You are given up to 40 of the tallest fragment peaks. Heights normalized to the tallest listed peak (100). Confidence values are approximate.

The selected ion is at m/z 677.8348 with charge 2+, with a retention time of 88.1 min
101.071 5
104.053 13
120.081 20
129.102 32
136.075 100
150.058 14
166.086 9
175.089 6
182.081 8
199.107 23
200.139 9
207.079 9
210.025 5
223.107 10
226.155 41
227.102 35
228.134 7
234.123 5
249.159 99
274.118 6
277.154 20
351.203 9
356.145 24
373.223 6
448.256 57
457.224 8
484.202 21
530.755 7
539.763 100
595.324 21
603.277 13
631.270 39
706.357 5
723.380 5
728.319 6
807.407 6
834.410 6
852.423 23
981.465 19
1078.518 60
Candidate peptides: {"YLPEEQFPKGF": "very high"}
Matched intensity: 84%
Protein: Sodium/potassium-transporting ATPase subunit alpha-3 (ATP1A3, P13637)
Location: 549-559
Observed mass: 1353.655 Da
Order not shown by the fragments: Y1-L2
Ions assigned:
101.071 5 imm Q
104.053 13 unassigned
120.081 20 imm F
129.102 32 unassigned
136.075 100 imm Y
150.058 14 unassigned
166.086 9 y1
175.089 6 unassigned
182.081 8 unassigned
199.107 23 internal-PE-CO
200.139 9 unassigned
207.079 9 unassigned
210.025 5 unassigned
223.107 10 y2
226.155 41 internal-PK
227.102 35 internal-PE
228.134 7 unassigned
234.123 5 unassigned
249.159 99 a2
274.118 6 unassigned
277.154 20 b2
351.203 9 y3
356.145 24 internal-PEE
373.223 6 internal-FPK
448.256 57 y4
457.224 8 unassigned
484.202 21 internal-PEEQ
530.755 7 y9-H2O^2+
539.763 100 y9^2+
595.324 21 y5
603.277 13 unassigned
631.270 39 internal-PEEQF
706.357 5 y6-NH3
723.380 5 y6
728.319 6 internal-PEEQFP
807.407 6 unassigned
834.410 6 y7-H2O
852.423 23 y7
981.465 19 y8
1078.518 60 y9

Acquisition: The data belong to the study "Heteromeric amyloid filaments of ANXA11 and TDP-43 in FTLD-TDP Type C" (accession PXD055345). The sample material stems from Homo sapiens. Recorded for this sample: material: prefrontal cortex, sarkosyl-insoluble filament extract; clinical group: FTLD-TDP type C; extract: sarkosyl-insoluble, chymotrypsin digest; fraction: 4. Protease for the digest: chymotrypsin. Spectra from Q Exactive Plus, fragmentation method HCD.